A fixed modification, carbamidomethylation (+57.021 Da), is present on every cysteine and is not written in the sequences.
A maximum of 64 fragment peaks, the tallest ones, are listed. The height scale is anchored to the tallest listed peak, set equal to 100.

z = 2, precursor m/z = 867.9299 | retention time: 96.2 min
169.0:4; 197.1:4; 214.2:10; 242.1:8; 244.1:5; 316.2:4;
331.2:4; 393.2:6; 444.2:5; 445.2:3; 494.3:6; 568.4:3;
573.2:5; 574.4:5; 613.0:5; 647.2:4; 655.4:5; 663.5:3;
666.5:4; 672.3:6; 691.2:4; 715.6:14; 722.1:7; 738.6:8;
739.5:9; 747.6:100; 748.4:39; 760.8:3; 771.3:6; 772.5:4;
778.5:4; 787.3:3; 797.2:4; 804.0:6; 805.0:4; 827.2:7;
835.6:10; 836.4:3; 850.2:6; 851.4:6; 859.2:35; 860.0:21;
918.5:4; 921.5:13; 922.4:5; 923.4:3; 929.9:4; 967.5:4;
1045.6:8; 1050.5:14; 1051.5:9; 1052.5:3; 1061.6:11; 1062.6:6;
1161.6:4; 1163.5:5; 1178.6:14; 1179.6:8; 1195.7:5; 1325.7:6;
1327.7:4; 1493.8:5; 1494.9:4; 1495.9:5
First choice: QLPAFQEGIM[Oxidation]SWSPK
Chance of being right: 99%
Mods: oxidation on M10; Chemical formula: C79H119N19O23S; Precursor error: +0.3 ppm; Matched intensity: 49%; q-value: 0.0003; Protein match: Bromodomain adjacent to zinc finger domain protein 2A (BAZ2A, Q9UIF9); Measured neutral mass: 1733.845 Da; Order not shown by the fragments: P3-A4, G8-W12, P14-K15
Fragment matches: 244.1 = y2, 331.2 = y3, 921.5 = y8, 1050.5 = y9, 1178.6 = y10, 1325.7 = y11, 663.5 = y11++, 1493.8 = y13, 747.6 = y13++, 804.0 = y14++, 242.1 = b2, 738.6 = y13-H2O++, 393.2 = b4-NH3, 967.5 = b9-NH3, 214.2 = a2, 859.2 = p-H2O++, 922.4 = y8 isotope, 1051.5 = y9 isotope, 1179.6 = y10 isotope, 1494.9 = y13 isotope

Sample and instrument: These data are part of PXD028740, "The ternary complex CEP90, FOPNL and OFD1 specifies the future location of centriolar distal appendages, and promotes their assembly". The sample was obtained from Homo sapiens. Sample details: strain: HEK293 Flp-In T-REx; material: centrosome-nucleus complexes; extract: streptavidin pull-down (BioID). Protease: trypsin. Precursors were fragmented using CID; instrument: Orbitrap Fusion. Fragment masses are of low resolution, good to about 0.5 m/z.